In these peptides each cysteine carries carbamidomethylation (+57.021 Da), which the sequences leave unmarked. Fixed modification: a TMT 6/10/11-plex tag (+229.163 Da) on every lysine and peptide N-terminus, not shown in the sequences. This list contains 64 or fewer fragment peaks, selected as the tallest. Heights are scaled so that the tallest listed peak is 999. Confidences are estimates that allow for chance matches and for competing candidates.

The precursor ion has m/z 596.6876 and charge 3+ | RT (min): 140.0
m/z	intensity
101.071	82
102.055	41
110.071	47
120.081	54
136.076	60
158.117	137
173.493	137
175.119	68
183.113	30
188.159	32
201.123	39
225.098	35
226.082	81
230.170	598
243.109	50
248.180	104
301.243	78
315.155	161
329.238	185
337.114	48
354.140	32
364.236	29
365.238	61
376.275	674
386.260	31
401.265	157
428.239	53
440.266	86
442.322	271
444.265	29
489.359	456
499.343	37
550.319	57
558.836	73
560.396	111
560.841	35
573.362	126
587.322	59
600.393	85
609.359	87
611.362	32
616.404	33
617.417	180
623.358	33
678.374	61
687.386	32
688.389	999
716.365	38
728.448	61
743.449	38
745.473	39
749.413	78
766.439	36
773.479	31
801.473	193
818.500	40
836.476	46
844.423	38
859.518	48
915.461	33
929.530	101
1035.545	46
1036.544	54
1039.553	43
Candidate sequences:
1. VLMDLQNQQLK (prob. 0.99)
PTMs: only the fixed ones | Calculated mass: 1787.0381 Da | Precursor mass error: +1.6 ppm | Measured neutral mass: 1787.041 Da
Explained peaks:
ion	m/z
y1	376.275
y2	489.359
y3	617.417
y4	745.473
y5	859.518
b1	329.238
b2	442.322
b3	573.362
b4	688.389
b5	801.473
b6	929.530
y3-17	600.393
y4-17	728.448
a1	301.243
a5	773.479
int QN	243.109
Q immonium	101.071
intact tag	230.170

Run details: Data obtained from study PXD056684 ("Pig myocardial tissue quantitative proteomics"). Biological source: Sus scrofa domesticus. Sample conditions: strain: Large White; material: myocardial tissue. The peptides come from proteins digested with trypsin. Setup: Orbitrap Fusion, HCD.